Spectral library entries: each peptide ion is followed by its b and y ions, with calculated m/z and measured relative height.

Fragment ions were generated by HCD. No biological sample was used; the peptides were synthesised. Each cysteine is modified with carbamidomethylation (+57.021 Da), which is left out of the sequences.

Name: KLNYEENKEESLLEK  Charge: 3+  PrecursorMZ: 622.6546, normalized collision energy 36
147.11[999] (y1)
242.19[200] (b2)
276.16[628] (y2)
356.23[171] (b3)
389.24[457] (y3)
488.27[57] (y8^2)
502.32[86] (y4)
519.29[143] (b4)
545.29[86] (y9^2)
574.78[114] (b9^2)
589.36[428] (y5)
639.30[57] (b10^2)
648.34[200] (b5)
682.82[86] (b11^2)
718.40[485] (y6)
739.36[57] (b12^2)
755.87[143] (y12^2)
777.38[228] (b6)
795.90[57] (b13^2)
812.89[257] (y13^2)
847.44[656] (y7)
869.43[114] (y14^2)
891.42[200] (b7)
975.54[171] (y8)
1019.52[114] (b8)
1089.58[114] (y9)
1148.56[57] (b9)
1277.60[57] (b10)
1347.66[114] (y11)

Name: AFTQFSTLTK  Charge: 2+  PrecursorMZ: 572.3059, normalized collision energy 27
147.11[103] (y1)
219.11[999] (b2)
248.16[69] (y2)
320.16[253] (b3)
412.73[34] (y7^2)
448.22[34] (b4)
462.29[34] (y4)
463.25[471] (y8^2)
536.79[126] (y9^2)
549.32[253] (y5)
595.29[69] (b5)
696.39[655] (y6)
824.45[379] (y7)
896.45[57] (b8)
925.50[907] (y8)
997.50[23] (b9)
1072.57[34] (y9)

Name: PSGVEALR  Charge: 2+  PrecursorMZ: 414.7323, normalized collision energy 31
175.12[90] (y1)
185.09[90] (b2)
242.11[60] (b3)
359.24[80] (y3)
488.28[140] (y4)
587.35[50] (y5)
644.37[410] (y6)
731.40[999] (y7)